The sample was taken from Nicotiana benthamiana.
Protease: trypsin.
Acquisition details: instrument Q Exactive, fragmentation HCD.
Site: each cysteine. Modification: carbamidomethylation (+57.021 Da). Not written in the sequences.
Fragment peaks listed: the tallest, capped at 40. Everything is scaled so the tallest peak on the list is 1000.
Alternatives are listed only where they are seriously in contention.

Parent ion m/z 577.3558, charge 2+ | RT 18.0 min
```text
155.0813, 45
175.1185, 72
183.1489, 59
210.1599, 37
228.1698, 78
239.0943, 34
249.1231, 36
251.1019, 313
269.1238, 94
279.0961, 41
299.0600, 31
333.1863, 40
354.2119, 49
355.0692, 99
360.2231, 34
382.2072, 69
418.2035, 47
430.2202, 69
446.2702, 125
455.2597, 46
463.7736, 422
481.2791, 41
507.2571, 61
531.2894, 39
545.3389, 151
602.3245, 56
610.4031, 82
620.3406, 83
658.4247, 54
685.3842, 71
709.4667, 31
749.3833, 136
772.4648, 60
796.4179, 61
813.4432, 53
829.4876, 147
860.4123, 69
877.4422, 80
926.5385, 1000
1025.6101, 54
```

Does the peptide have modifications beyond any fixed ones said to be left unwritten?
Nope.

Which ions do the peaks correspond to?
- y1 +R, 175.1185
- y3 +SA, 333.1863
- y4 +I, 446.2702
- y5 +V, 545.3389
- y6 +L, 658.4247
- y7 +N, 772.4648
- y8 +G, 829.4876
- y9 +P, 926.5385
- y9(2+), 463.7736
- y10 +V, 1025.6101
- b2 +KV, 228.1698
- y9-NH3(2+), 455.2597
- b2-H2O, 210.1599
- internal PG, 155.0813
- internal PGN, 269.1238
- internal PGNL, 382.2072
- internal PGNLV, 481.2791

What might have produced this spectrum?
KVPGNLVISAR
Confidence: 99%
Probably mixed in: DYQELM(+15.99)NVK, charge 2, m/z 578.27; its peaks: b2 279.0961, y3 360.2231, y4 507.2571, y5 620.3406, y6 749.3833, y7 877.4422